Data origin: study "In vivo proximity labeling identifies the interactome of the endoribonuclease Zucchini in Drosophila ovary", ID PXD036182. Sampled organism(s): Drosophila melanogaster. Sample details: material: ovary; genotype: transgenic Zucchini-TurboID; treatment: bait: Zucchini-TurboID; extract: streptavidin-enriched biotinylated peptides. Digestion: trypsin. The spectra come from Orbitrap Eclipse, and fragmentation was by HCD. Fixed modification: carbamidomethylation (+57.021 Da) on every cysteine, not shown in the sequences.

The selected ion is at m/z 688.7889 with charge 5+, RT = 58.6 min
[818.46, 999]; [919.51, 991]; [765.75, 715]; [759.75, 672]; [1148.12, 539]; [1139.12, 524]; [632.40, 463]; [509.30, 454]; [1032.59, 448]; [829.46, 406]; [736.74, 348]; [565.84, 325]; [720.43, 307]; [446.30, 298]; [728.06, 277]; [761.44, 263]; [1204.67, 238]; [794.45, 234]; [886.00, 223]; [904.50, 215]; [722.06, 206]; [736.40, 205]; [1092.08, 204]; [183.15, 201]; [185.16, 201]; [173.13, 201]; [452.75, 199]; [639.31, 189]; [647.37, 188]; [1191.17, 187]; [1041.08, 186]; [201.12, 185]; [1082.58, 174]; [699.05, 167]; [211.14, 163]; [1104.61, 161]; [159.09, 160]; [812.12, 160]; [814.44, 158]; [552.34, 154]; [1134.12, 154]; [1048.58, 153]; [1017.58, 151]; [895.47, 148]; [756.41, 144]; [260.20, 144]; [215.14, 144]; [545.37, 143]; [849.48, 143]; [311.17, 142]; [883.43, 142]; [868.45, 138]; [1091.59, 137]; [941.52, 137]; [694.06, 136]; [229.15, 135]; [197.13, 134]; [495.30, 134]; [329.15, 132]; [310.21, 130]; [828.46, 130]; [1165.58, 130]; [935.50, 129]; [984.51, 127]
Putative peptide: IPADIRITHIYSTTLRIDQSILTGESVSVIK
Confidence: high, 99%
Alternatives: n/a
Modifications: none | Error: -0.1 ppm | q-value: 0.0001 | Protein's organism: Drosophila melanogaster | Measured neutral mass: 3438.908 Da
Marked peaks: 173.13 = SI-CO internal | 183.15 = a2 | 201.12 = SI internal | 211.14 = b2 | 215.14 = y4-NH3^2+ | 260.20 = y2 | 446.30 = y4 | 509.30 = b9^2+ | 545.37 = y5 | 565.84 = b10^2+ | 632.40 = y6 | 647.37 = b11^2+ | 694.06 = b18^3+ | 736.74 = b19^3+ | 761.44 = y7 | 765.75 = b20^3+ | 818.46 = y8 | 919.51 = y9 | 1017.58 = b9 | 1032.59 = y10 | 1104.61 = b19^2+ | 1139.12 = b20-H2O^2+ | 1148.12 = b20^2+ | 1204.67 = b21^2+